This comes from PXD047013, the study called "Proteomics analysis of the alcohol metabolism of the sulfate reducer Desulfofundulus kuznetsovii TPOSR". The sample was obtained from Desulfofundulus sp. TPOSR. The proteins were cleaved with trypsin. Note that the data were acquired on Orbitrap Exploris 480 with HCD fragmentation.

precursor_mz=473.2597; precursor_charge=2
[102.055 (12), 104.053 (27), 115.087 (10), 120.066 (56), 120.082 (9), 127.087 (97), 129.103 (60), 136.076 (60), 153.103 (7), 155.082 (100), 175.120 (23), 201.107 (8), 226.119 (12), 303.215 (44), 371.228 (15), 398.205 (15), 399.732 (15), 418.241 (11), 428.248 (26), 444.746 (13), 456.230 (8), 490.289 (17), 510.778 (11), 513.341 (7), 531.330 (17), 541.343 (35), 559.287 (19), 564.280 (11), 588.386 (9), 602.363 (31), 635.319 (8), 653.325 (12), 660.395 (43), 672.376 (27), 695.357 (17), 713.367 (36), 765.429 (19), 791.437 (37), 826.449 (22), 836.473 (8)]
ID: GPMGLKELT
Estimated confidence: firm, 99%
Modified residues: none
Theoretical neutral mass: 944.5001 Da
Precursor neutral mass: 944.505 Da
Residues the ladder does not order: G4-L5, K6-E7
Marked peaks:
[102.055 (12) <y1-H2O>, 104.053 (27) <imm M>, 115.087 (10) <?>, 120.066 (56) <y1>, 120.082 (9) <?>, 127.087 (97) <a2>, 129.103 (60) <?>, 136.076 (60) <?>, 153.103 (7) <?>, 155.082 (100) <b2>, 175.120 (23) <?>, 201.107 (8) <?>, 226.119 (12) <?>, 303.215 (44) <?>, 371.228 (15) <LKE internal>, 398.205 (15) <?>, 399.732 (15) <?>, 418.241 (11) <?>, 428.248 (26) <GLKE internal>, 444.746 (13) <y8++>, 456.230 (8) <b5>, 490.289 (17) <y4>, 510.778 (11) <?>, 513.341 (7) <?>, 531.330 (17) <?>, 541.343 (35) <?>, 559.287 (19) <?>, 564.280 (11) <?>, 588.386 (9) <?>, 602.363 (31) <?>, 635.319 (8) <?>, 653.325 (12) <?>, 660.395 (43) <y6>, 672.376 (27) <?>, 695.357 (17) <b7-H2O>, 713.367 (36) <b7>, 765.429 (19) <?>, 791.437 (37) <y7>, 826.449 (22) <b8>, 836.473 (8) <?>]